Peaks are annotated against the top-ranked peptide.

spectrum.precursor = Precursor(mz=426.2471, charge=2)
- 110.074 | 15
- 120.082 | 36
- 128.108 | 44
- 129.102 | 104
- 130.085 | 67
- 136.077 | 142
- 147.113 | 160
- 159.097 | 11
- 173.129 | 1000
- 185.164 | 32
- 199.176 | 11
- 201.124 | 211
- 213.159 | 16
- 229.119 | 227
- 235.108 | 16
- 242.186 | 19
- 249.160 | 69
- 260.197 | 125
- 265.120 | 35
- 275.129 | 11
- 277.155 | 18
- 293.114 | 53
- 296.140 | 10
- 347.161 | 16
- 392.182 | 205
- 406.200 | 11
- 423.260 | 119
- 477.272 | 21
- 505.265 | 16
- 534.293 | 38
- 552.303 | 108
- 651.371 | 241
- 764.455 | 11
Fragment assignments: y1 = 147.113, y2 = 260.197, y3 = 423.260, y4 = 552.303, y5 = 651.371, y6 = 764.455, b2 = 201.124, y1-18 = 129.102, y1-17 = 130.085, y2-18 = 242.186, y4-18 = 534.293, a2 = 173.129, int. LV-28 = 185.164, int. LV = 213.159, int. VE = 229.119, int. YI-28 = 249.160, int. EY-28 = 265.120, int. YI = 277.155, int. EY = 293.114, int. VEY = 392.182, int. EYI = 406.200, int. LVEY = 505.265, Imm-Y = 136.077
Potential peptides:
1. SLVEYIK 0.99
Modified residues: none | Chemical formula: C40H66N8O12 | Matched intensity: 94% | Bonds covered: 6 of 6

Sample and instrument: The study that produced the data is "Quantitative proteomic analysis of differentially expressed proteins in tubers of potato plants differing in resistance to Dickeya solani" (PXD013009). Source species: Solanum tuberosum. Lyophilized tuber tissue solubilized in ammonium bicarbonate/SDS, acetone precipitated, Lys-C and trypsin digested; nanoACQUITY BEH C18 nano-LC (5-35% acetonitrile, 180 min) coupled to Q Exactive, data-dependent MS/MS. Sample conditions: material: tuber tissue. Proteins were subjected to digestion with trypsin. Mass spectrometer used: Q Exactive.